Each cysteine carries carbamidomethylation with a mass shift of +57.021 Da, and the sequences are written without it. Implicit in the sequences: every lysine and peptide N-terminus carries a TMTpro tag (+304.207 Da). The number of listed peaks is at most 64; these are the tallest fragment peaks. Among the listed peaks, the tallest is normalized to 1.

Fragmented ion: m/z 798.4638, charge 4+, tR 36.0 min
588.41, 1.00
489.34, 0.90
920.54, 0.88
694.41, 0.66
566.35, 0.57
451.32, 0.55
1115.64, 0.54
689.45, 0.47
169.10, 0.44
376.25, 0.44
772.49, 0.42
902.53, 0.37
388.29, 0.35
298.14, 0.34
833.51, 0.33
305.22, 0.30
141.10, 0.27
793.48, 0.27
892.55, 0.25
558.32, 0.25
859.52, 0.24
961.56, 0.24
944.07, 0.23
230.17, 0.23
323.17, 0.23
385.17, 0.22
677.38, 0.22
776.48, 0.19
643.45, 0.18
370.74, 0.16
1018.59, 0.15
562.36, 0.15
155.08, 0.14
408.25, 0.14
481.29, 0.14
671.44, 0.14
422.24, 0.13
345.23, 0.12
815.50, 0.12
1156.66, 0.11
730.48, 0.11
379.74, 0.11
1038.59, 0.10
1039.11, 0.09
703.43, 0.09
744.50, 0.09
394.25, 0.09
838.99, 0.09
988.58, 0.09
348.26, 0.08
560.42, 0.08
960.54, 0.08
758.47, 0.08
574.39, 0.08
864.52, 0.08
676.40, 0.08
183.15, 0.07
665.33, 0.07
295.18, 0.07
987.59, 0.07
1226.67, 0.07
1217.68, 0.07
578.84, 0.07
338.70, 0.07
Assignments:
mz,ion
451.32,y1
566.35,y2
694.41,y3
793.48,y4
864.52,y5
961.56,y6
481.29,y6++
1018.59,y7
1115.64,y8
558.32,y8++
838.99,y10++
944.07,y12++
987.59,y13++
376.25,b1
489.34,b2
588.41,b3
689.45,b4
776.48,b5
833.51,b6
920.54,b7
1217.68,b10
676.40,y3-H2O
677.38,y3-NH3
338.70,y3-H2O++
1226.67,y9-H2O
671.44,b4-H2O
758.47,b5-H2O
815.50,b6-H2O
902.53,b7-H2O
348.26,a1
560.42,a3
892.55,a7
141.10,int. PA-CO
155.08,int. PG
169.10,int. PA
298.14,int. PAE
323.17,int. PGPA
385.17,int. SPAE
422.24,int. PGPAV
562.36,int. KE
643.45,int. PLK
730.48,int. SPLK
772.49,int. PLKE
305.22,intact tag
Best candidate: ALVTSGSPAESPLKEPGPAVQDK
ID confidence: 99%
Competing matches: none
Precursor error: +6.1 ppm | Backbone bonds with an ion: 18 of 22 | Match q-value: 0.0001 | Protein's organism: Mus musculus | Order not shown by the fragments: P8-E10, P12-L13, K14-E15

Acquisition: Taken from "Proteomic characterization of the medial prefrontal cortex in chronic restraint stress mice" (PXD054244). The sample was taken from Mus musculus. The sample: material: medial prefrontal cortex. The peptides result from digestion with trypsin. What were the spectra measured on? Orbitrap Fusion Lumos.